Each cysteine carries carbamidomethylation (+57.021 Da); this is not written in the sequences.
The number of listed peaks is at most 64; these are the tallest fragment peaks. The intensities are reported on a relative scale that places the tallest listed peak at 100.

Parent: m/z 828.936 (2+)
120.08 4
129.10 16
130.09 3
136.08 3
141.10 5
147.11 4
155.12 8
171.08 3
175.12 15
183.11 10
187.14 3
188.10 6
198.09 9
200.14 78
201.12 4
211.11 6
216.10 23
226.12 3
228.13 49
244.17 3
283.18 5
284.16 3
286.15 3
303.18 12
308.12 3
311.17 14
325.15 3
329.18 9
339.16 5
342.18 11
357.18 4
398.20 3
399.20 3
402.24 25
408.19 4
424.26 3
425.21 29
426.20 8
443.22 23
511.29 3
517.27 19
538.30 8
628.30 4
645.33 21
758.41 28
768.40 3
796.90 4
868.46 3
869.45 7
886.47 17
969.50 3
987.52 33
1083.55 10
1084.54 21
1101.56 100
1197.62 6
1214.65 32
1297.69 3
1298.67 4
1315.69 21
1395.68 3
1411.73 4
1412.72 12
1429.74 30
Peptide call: NINTINTQLQDVQR (near certain, 99%)
Monoisotopic mass: 1655.8591 Da
Bonds covered: 12 of 13
Protein: AAEL012875-PA (AaeL_AAEL012875, Q16KT5)
Species: Aedes aegypti
Precursor neutral mass: 1655.857 Da
Interpreted peaks:
y1 175.12
int(NT-CO) 188.10
int(NT-H2O) 198.09
a2 200.14
b2-NH3 211.11
int(NT) 216.10
b2 228.13
y2-NH3 286.15
y2 303.18
int(INT-H2O) 311.17
b3-NH3 325.15
int(INT) 329.18
b3 342.18
int(LQD) 357.18
y3 402.24
b4-H2O 425.21
b4-NH3 426.20
b4 443.22
y4 517.27
b5-H2O 538.30
y5-NH3 628.30
y5 645.33
y6 758.41
y7-H2O 868.46
y7-NH3 869.45
y7 886.47
y8-H2O 969.50
y8 987.52
y9-H2O 1083.55
y9-NH3 1084.54
y9 1101.56
y10-NH3 1197.62
y10 1214.65
y11-H2O 1297.69
y11-NH3 1298.67
y11 1315.69
y12-H2O 1411.73
y12-NH3 1412.72
y12 1429.74

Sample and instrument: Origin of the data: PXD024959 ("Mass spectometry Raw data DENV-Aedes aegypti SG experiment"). Species in the dataset: Aedes aegypti and Dengue virus. The digestion used trypsin.